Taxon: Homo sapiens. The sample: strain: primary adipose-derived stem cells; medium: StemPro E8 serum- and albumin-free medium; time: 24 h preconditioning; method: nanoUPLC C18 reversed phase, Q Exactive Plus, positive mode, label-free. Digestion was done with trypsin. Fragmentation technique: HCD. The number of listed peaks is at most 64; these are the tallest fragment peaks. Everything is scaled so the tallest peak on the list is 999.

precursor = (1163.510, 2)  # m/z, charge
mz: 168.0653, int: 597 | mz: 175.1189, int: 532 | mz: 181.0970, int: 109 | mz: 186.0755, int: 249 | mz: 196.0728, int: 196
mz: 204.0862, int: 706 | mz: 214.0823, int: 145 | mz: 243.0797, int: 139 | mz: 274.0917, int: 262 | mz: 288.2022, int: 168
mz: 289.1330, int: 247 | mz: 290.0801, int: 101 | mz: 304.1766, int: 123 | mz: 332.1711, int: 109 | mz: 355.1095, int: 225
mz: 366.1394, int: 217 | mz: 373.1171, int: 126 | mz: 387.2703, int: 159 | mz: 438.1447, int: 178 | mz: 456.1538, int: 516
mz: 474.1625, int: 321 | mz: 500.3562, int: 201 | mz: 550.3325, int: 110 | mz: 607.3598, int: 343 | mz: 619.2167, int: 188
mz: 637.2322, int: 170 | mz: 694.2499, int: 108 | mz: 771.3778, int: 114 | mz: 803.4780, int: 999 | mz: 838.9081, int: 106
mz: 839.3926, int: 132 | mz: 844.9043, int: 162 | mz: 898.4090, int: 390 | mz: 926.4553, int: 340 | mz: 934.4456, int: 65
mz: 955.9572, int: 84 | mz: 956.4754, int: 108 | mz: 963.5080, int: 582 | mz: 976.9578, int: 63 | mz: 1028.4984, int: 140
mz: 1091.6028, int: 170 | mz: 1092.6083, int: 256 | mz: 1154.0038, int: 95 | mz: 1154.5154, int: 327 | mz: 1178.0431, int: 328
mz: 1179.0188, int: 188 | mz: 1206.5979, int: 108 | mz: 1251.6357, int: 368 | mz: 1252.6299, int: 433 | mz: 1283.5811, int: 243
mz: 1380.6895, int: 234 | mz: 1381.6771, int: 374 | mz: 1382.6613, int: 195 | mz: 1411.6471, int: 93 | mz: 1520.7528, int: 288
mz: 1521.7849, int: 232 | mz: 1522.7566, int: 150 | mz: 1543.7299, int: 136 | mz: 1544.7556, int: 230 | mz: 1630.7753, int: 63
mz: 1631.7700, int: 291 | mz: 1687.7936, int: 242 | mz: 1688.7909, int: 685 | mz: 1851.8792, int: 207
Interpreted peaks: 175.12 (y(1)); 288.20 (y(2)); 387.27 (y(3)); 550.33 (y(4)); 607.36 (y(5)); 803.48 (y(7)); 963.51 (y(8)); 1091.60 (y(9)); 1154.52 (precursor-H2O²⁺); 1251.64 (y(10)); 1252.63 (y(10) isotope); 1380.69 (y(11)); 1543.73 (y(12)); 1630.78 (y(13)); 1687.79 (y(14))
Sequence: C[+57.0215]VN[+0.9840]TYGSYEC[+57.0215]KC[+57.0215]PVGYVLR
Chance of being right: 0.80
Next best: C[+57.0215]VNTYGSYEC[+57.0215]KC[+57.0215]PVGYVLR via the M+1 peak (0.10)
A deamidated peptide is hard to tell from a heavier isotope of the unmodified one.
Source protein: Fibrillin-1 (FBN1, P35555)
Measured neutral mass: 2325.005 Da